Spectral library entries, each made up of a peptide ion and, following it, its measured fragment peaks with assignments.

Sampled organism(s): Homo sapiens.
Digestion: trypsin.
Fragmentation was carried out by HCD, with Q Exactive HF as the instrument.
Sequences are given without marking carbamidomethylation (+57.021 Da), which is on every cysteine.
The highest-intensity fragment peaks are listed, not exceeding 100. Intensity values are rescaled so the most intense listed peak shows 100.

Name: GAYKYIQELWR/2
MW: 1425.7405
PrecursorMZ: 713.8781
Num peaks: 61
98.794 2
101.071 2 a2
101.528 2
102.056 2 Imm-E
104.054 5
110.072 8
111.944 4
120.081 8
127.522 2
129.066 3 b2
129.103 100
130.065 2
132.364 2
136.076 59 Imm-Y
149.232 2
159.092 9 Imm-W
175.119 11 y1
181.098 3
183.148 2
202.082 3
217.010 11
226.119 2
244.166 5
247.111 2
247.144 5
275.138 3
292.129 5 b3
292.165 27 int YK
302.932 4
302.971 3
344.168 2 y2-17
361.197 6 y2
370.130 2
371.192 2 int IQE
383.228 2
402.216 3 b4-18
410.235 2
420.224 4 b4
428.250 7
455.229 2 int YKY
474.283 7 y3
533.307 2 int KYIQ
534.258 2 int YIQE
555.294 3 a5
559.803 2 y8-17(2+)
565.276 6 b5-18
568.316 22 y8(2+)
583.289 14 b5
603.324 7 y4
649.847 6 y9(2+)
696.371 8 b6
697.358 3
704.876 3 parent-18(2+)
731.384 30 y5
844.469 49 y6
857.462 2
995.481 2
1007.532 99 y7
1066.569 2
1135.623 17 y8
1298.685 3 y9
Reliability: 99%